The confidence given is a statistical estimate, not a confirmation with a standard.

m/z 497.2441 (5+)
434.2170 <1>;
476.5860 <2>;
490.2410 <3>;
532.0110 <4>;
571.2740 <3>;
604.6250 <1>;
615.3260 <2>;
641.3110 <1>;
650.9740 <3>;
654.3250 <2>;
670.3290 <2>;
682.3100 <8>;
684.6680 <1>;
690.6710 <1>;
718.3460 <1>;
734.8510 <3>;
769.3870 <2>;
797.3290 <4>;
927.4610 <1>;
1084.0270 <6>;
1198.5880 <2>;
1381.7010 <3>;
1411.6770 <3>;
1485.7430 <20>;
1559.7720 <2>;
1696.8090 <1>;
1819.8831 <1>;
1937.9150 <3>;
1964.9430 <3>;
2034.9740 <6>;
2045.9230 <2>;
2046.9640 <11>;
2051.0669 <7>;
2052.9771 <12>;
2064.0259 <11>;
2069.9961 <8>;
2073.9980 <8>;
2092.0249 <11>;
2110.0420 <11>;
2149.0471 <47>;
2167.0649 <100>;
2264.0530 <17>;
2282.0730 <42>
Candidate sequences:
#1 VESGWGSILPTVIIANM[Oxidation]MHGGPAE, 25%
#2 VESGWGSILPTVIIANMM[Oxidation]HGGPAE, 25%
#3 VESGW[Oxidation]GSILPTVIIANMMHGGPAE, 5%
Observed mass: 2481.184 Da
Fragment ions, assuming the first: y21(5+) 434.2170 | b21(2+) 1084.0270 | b19-H2O 2034.9740 | b19 2052.9771 | b20-H2O 2092.0249 | b20 2110.0420 | b21-H2O 2149.0471 | b21 2167.0649 | b22 2264.0530

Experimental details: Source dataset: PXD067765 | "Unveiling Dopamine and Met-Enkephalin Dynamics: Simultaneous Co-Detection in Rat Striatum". The biological source of the sample is Rattus norvegicus. The peptides under study were measured in the absence of a protease digestion step. Mass spectrometer used: timsTOF Pro 2.